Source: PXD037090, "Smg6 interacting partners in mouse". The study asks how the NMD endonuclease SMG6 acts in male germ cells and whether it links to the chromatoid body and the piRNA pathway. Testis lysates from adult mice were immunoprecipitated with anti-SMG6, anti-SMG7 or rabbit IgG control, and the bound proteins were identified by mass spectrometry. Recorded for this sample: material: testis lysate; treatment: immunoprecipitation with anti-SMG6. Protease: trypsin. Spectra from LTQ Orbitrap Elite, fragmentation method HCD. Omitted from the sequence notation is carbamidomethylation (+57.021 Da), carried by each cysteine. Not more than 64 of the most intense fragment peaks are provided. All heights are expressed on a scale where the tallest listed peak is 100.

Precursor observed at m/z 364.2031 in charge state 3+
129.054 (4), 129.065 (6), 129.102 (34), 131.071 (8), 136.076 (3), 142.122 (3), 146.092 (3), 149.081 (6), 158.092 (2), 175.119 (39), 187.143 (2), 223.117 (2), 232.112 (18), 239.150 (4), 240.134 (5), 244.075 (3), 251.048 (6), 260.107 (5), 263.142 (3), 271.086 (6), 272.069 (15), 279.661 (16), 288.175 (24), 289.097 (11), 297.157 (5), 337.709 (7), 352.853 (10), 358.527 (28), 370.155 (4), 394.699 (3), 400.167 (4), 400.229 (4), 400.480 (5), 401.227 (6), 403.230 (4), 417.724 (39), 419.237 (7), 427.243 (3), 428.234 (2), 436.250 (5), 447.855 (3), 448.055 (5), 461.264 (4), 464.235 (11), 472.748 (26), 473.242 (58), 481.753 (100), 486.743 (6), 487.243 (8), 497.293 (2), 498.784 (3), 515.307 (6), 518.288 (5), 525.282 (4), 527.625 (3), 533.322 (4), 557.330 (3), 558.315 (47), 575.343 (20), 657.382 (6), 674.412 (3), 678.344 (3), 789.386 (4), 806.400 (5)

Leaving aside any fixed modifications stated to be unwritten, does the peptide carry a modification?
No modification to report.

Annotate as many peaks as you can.
175.119 y1 +R | 575.343 y4 +PFR | 288.175 y4++ | 674.412 y5 +V | 337.709 y5++ | 417.724 y6++ +C | 481.753 y7++ +Q | 158.092 y1-NH3 | 461.264 y3-NH3 | 557.330 y4-H2O | 558.315 y4-NH3 | 279.661 y4-NH3++ | 657.382 y5-NH3 | 473.242 y7-NH3++ | 239.150 b2-H2O | 240.134 b2-NH3 | 400.167 b3-NH3 | 358.527 parent-NH3+++ | 232.112 int(CV-CO) | 260.107 int(CV) | 289.097 int(QC) | 401.227 int(PFR)

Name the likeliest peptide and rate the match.
KQCVPFRR
Estimated confidence: 99%

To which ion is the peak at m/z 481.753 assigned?
The peak at m/z 481.753 is y7++: the last 7 residues (QCVPFRR), charge 2+.